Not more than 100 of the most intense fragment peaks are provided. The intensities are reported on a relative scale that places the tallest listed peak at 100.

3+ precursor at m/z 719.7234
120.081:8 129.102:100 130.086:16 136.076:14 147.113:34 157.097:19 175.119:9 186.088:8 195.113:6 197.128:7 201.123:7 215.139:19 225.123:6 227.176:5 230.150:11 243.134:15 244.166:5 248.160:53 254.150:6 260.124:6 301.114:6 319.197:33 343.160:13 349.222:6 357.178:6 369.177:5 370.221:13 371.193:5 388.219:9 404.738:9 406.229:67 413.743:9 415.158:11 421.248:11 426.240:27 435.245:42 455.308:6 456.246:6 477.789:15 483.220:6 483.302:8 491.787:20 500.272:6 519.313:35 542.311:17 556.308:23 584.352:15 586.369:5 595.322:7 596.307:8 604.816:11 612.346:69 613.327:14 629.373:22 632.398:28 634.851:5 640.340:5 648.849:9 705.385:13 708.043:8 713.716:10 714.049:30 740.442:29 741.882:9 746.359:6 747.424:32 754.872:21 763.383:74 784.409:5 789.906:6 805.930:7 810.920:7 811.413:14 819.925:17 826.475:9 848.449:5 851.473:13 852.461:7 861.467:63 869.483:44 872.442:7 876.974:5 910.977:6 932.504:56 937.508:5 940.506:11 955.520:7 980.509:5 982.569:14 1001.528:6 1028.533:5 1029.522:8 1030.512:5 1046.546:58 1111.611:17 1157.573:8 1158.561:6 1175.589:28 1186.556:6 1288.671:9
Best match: (carb)-IGRLEKELENANDLLSATK (0.99)
Modifications: carbamylation on the N-terminus
Chemical formula: C91H157N27O33
Monoisotopic mass: 2156.1437 Da
Bond coverage: 17 of 18
Protein: Nucleoprotein TPR (TPR, P12270)
Taxon: Homo sapiens
Precursor neutral mass: 2156.148 Da
Residues the ladder does not order: G2-R3
What each peak is: [(129.10, "a1+"), (130.09, "y1-NH3+"), (147.11, "y1+"), (157.10, "b1+"), (186.09, "int(NA)"), (201.12, "int(LS)"), (215.14, "int(LE-CO)"), (225.12, "int(LE-H2O)"), (227.18, "int(LL)"), (230.15, "y2-H2O+"), (243.13, "int(LE)"), (248.16, "y2+"), (260.12, "int(SAT)"), (301.11, "int(AND)"), (319.20, "y3+"), (343.16, "int(NDL)"), (357.18, "int(LEN)"), (370.22, "b3+"), (388.22, "y4-H2O+"), (406.23, "y4+"), (415.16, "int(NAND)"), (426.24, "b7-H2O++"), (435.25, "b7++"), (455.31, "a4+"), (456.25, "int(NDLL)"), (483.30, "b4+"), (491.79, "b8++"), (500.27, "int(LEKE)"), (519.31, "y5+"), (556.31, "b9++"), (584.35, "a5+"), (595.32, "b5-NH3+"), (604.82, "b10-NH3++"), (612.35, "b5+"), (613.33, "b10++"), (632.40, "y6+"), (640.34, "b11-NH3++"), (648.85, "b11++"), (713.72, "prec-H2O+++"), (714.05, "prec-NH3+++"), (740.44, "b6+"), (747.42, "y7+"), (754.87, "b13-NH3++"), (763.38, "b13++"), (810.92, "b14-H2O++"), (811.41, "b14-NH3++"), (819.93, "b14++"), (851.47, "b7-H2O+"), (852.46, "b7-NH3+"), (861.47, "y8+"), (869.48, "b7+"), (910.98, "b16-H2O++"), (932.50, "y9+"), (982.57, "b8+"), (1028.53, "y10-H2O+"), (1029.52, "y10-NH3+"), (1046.55, "y10+"), (1111.61, "b9+"), (1157.57, "y11-H2O+"), (1158.56, "y11-NH3+"), (1175.59, "y11+"), (1288.67, "y12+")]

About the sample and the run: Material from Homo sapiens was analysed. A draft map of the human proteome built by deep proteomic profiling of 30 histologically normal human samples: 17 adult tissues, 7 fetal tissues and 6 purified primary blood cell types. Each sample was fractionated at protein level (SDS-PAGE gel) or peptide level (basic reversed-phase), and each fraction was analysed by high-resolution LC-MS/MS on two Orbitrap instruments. Conditions of this sample: clinical group: histologically normal; time: adult; material: natural killer cells; extract: basic reversed-phase peptide fractionation; method: basic reversed-phase fractionation, LTQ Orbitrap Elite; fraction: 02. Protease used: trypsin. Dissociation method: HCD.